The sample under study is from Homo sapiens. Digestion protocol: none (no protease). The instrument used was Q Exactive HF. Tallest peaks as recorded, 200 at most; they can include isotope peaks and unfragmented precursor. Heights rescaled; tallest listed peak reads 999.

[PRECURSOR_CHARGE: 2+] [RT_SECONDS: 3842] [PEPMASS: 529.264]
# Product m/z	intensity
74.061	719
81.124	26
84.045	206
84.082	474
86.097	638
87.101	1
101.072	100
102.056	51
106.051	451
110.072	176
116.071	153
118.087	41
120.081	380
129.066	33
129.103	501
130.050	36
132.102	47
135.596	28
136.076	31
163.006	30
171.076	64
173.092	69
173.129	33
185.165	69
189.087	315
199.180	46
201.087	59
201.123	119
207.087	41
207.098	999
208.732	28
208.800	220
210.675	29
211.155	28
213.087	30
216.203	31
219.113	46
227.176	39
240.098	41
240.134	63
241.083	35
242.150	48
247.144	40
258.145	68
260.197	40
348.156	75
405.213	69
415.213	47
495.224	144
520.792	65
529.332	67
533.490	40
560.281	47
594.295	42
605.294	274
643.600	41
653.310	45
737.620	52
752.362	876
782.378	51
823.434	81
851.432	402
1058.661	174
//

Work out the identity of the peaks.
y1 +S = 106.051, y2 +T = 207.098, y6 = 653.310, b2 +KE = 258.145, b3 +F = 405.213, b5 +AE = 605.294, b6 +F = 752.362, b7 +V = 851.432, y2-18 = 189.087, y7-18 = 782.378, b2-18 = 240.134, a7 = 823.434, int(AE-28) = 173.092, int(VT-28) = 173.129, int(AE) = 201.087, int(VT) = 201.123, int(FA) = 219.113, int(FV) = 247.144, int(EFA) = 348.156, int(FAEF) = 495.224, imm. T = 74.061, imm. E-18 = 84.045, imm. K-17 = 84.082, imm. E = 102.056, imm. F = 120.081

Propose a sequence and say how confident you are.
1. KEFAEFVTS (99%)

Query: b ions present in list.
b2, b3, b5, b6 and b7.